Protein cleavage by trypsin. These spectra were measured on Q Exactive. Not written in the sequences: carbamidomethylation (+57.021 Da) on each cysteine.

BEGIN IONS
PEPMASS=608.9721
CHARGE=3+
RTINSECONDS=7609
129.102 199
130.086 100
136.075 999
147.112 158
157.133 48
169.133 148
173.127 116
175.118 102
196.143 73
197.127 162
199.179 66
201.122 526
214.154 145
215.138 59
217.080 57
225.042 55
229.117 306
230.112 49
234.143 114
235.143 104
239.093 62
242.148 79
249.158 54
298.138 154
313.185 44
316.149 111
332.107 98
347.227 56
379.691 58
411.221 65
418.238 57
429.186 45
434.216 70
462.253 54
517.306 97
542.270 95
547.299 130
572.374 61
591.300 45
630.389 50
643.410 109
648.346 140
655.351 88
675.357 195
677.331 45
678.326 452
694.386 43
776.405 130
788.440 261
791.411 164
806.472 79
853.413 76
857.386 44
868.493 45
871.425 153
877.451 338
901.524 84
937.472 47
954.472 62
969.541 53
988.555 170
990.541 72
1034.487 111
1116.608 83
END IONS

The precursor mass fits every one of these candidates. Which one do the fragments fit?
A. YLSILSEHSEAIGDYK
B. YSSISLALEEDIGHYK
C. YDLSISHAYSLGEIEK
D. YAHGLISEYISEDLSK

Selected: D, YAHGLISEYISEDLSK. Compare the matched b and y ions: 1 for A, 1 for B, 1 for C and 13 for D.

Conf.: confident
Identified fragments:
147.112 y1
234.143 y2
347.227 y3
462.253 y4
591.300 y5
678.326 y6
791.411 y7
954.472 y8
429.186 b4
542.270 b5
655.351 b6
871.425 b8
1034.487 b9
129.102 y1-H2O
130.086 y1-NH3
853.413 b8-H2O
332.107 int(SED)
136.075 Imm-Y
Apparently also in the isolation window: DLSLLQIQMR, 2+, precursor 608.84. Ions: y1 175.118, b2 229.117, b3 316.149, y3 434.216, y4 547.299, y5 675.357, y6 788.440, y7 901.524, y8 988.555